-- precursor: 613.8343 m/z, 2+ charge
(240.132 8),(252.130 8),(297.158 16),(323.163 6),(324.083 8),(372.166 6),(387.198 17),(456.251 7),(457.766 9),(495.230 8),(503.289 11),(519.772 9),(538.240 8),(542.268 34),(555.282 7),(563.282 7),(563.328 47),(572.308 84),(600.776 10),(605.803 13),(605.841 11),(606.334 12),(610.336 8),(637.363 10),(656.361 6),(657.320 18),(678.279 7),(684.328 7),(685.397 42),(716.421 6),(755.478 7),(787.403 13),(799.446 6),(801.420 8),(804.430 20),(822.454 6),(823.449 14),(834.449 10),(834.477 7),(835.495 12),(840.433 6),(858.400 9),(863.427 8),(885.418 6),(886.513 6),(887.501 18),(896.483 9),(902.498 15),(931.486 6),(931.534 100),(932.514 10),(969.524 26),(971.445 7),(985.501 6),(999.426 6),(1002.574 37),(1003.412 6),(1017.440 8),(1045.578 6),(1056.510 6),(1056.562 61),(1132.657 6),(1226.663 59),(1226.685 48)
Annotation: 572.308 -> y(5), 685.397 -> y(6), 822.454 -> y(7), 969.524 -> y(8), 1056.562 -> y(9), 542.268 -> b(5), 555.282 -> y(5)-NH3, 519.772 -> y(9)-H2O^2+, 240.132 -> b(3)-H2O, 387.198 -> b(4)-H2O, 1226.663 -> precursor, 372.166 -> int(SFH)
Possible peptides:
* GISFHLPVNSR, probability 99%
Formula: C55H87N17O15
Bond coverage: 5 of 10
Peptide ends: one end was not made by the enzyme

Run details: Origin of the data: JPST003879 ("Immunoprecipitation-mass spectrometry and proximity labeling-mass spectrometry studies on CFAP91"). Sample organism: Mus musculus. Digestion was done with trypsin.